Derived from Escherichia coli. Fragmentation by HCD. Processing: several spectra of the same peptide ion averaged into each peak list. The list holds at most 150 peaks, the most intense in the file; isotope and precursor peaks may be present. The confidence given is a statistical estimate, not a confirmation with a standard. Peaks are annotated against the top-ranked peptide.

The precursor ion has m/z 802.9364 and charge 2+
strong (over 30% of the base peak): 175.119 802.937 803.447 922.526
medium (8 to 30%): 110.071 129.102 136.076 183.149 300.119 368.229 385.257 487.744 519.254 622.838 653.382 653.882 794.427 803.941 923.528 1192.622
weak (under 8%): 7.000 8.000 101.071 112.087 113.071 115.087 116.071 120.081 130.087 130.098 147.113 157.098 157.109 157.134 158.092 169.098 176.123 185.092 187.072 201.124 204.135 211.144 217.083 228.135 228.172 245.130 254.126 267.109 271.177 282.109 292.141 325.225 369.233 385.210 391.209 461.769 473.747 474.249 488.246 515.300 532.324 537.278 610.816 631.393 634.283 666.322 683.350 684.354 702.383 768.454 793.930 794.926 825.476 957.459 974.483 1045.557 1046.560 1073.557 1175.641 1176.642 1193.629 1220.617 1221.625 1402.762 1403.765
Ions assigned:
175.119	y1
385.257	y3
532.324	y4
631.393	y5
768.454	y6
825.476	y7
922.526	y8
461.769	y8²⁺
653.382	y11²⁺
185.092	b2
300.119	b3
683.350	b6
974.483	b9
487.744	b9²⁺
1073.557	b10
537.278	b10²⁺
1220.617	b11
610.816	b11²⁺
157.109	y1-H2O
158.092	y1-NH3
271.177	y2-NH3
368.229	y3-NH3
515.300	y4-NH3
1175.641	y10-NH3
1402.762	y12-H2O
702.383	y12-NH3²⁺
282.109	b3-H2O
666.322	b6-NH3
957.459	b9-NH3
157.098	a2
1045.557	a10
1192.622	a11
793.930	precursor-H2O²⁺
794.427	precursor-NH3²⁺
802.937	precursor²⁺
183.149	PL-CO internal
211.144	PL internal
228.135	LN internal
245.130	FP internal
292.141	PGH internal
391.209	PGHV internal
110.071	Imm-H
112.087	Imm-R-NH3
120.081	Imm-F
176.123	y1 M+1
369.233	y3-NH3 M+1
488.246	b9²⁺ M+1
653.882	y11²⁺ M+1
684.354	b6 M+1
794.926	precursor-NH3²⁺ M+1
803.447	precursor²⁺ M+1
803.941	precursor²⁺ M+2
923.528	y8 M+1
1046.560	a10 M+1
1176.642	y10-NH3 M+1
1193.629	a11 M+1
1221.625	b11 M+1
1403.765	y12-H2O M+1
Top candidate: PSDLNRPGHVFPLR (confidence 99%)
Formula: C72H113N23O19
Calculated monoisotopic mass: 1603.8583 Da
Share of listed intensity explained: 83%